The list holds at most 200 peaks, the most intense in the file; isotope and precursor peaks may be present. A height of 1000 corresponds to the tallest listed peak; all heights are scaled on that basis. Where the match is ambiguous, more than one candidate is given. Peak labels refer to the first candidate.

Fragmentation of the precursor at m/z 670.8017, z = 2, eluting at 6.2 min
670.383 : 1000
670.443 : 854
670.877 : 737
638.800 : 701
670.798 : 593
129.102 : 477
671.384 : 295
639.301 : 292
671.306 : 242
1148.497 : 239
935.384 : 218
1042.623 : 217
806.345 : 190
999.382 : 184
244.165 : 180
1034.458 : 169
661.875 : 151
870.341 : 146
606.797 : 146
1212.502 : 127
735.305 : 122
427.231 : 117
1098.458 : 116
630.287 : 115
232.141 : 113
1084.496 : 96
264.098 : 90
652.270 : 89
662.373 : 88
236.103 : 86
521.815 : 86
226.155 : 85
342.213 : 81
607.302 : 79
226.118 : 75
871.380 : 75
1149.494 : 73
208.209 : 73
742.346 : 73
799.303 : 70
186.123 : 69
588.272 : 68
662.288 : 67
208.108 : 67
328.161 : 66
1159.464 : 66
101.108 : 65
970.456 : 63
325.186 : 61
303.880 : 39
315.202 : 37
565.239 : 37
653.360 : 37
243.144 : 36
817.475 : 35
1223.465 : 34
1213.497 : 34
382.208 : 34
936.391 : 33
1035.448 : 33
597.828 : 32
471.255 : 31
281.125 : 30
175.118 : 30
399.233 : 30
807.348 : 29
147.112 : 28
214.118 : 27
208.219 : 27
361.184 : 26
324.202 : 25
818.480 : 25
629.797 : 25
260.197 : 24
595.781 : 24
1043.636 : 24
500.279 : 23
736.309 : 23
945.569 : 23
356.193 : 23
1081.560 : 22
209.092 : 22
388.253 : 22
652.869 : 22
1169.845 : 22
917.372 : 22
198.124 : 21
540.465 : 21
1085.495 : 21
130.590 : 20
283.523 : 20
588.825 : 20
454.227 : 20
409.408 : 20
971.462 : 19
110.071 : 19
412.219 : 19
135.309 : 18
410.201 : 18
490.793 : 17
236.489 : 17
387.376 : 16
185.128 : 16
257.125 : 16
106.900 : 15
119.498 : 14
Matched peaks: y1 +R 175.118, y2 +G 232.141, y3 +E 361.184, y5 +GM(ox) 565.239, y6 +S 652.270, y7 +M(ox) 799.303, y8 +A 870.341, y9 +E 999.382, y10 +V 1098.458, y11 +N 1212.502, b2 +KN 243.144, b3 +V 342.213, b4 +E 471.255, y6-CH4SO 588.272, y7-CH4SO 735.305, y8-CH4SO 806.345, y9-CH4SO 935.384, y10-CH4SO 1034.458, y11-CH4SO 1148.497, b2-NH3 226.118, b3-H2O 324.202, b3-NH3 325.186, b4-NH3 454.227, a1 101.108, precursor-CH4SO^2 638.800, precursor-NH3^2 662.288, precursor^2 670.798, precursor-CH4SO^2 13C 639.301, precursor^2 13C 671.306, y7-CH4SO 13C 736.309, y8-CH4SO 13C 807.348, y9-CH4SO 13C 936.391, y11-CH4SO 13C 1149.494, y11 13C 1213.497
Possible identities:
  KNVEAM(ox)SGM(ox)EGR, confident
Modified residues: oxidation on M6 and oxidation on M9 | Chemical formula: C51H89N17O21S2 | Calculated mass: 1339.5860 Da | Mass error: +2.1 ppm | Protein's organism: Homo sapiens | Precursor neutral mass: 1339.589 Da | Residues whose order the peaks leave open: G8-M9

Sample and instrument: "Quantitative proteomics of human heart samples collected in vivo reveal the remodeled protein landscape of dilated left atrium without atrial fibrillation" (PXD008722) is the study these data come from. Organism: Homo sapiens. Sample conditions: material: right atrium biopsy; clinical group: mitral valve regurgitation; fraction: 4. Protein cleavage by trypsin. Acquisition details: instrument Q Exactive, fragmentation HCD.